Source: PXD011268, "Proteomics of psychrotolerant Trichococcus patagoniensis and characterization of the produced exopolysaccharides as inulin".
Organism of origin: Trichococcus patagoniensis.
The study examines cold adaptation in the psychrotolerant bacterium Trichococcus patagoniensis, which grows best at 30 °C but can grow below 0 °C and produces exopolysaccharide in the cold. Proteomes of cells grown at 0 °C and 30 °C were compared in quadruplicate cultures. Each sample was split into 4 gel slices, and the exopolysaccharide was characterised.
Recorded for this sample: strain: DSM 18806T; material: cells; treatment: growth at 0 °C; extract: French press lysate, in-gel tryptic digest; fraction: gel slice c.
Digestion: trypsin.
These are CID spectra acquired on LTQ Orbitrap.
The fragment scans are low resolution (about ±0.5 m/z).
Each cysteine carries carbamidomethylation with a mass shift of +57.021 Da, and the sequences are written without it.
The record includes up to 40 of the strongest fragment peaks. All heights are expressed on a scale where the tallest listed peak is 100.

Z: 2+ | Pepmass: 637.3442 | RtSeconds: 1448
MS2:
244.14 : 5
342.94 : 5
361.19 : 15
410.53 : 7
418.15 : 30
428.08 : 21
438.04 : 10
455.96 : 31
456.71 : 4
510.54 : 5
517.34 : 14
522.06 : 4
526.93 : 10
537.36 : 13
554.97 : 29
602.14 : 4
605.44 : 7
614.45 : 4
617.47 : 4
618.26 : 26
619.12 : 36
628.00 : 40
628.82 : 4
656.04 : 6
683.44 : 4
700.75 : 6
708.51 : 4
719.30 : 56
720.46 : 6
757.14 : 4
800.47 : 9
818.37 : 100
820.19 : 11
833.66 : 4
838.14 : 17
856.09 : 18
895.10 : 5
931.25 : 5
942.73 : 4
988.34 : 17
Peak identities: [(361.19, "y3 +S[+27.9949]AR"), (418.15, "y4 +G"), (517.34, "y5 +V"), (618.26, "y6 +T"), (719.30, "y7 +T"), (818.37, "y8 +V"), (988.34, "y10 +GI"), (455.96, "b5"), (800.47, "y8-H2O"), (438.04, "b5-H2O"), (537.36, "b6-H2O"), (428.08, "a5"), (628.00, "prec-H2O++"), (720.46, "y7 isotope")]
Matches: {"VGEGIVTTVGS[+27.9949]AR": "highly likely"}
Modifications: formylation on S11
Molecular formula: C53H92N16O20
Precursor error: +5.1 ppm
Matched intensity: 64%
Bonds covered: 7 of 12
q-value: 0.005
Protein match: Flotillin-like protein FloA (floA, A0A2T5IAC3)
Protein's organism: Trichococcus patagoniensis
Order not shown by the fragments: V1-E3, G4-I5, S11-R13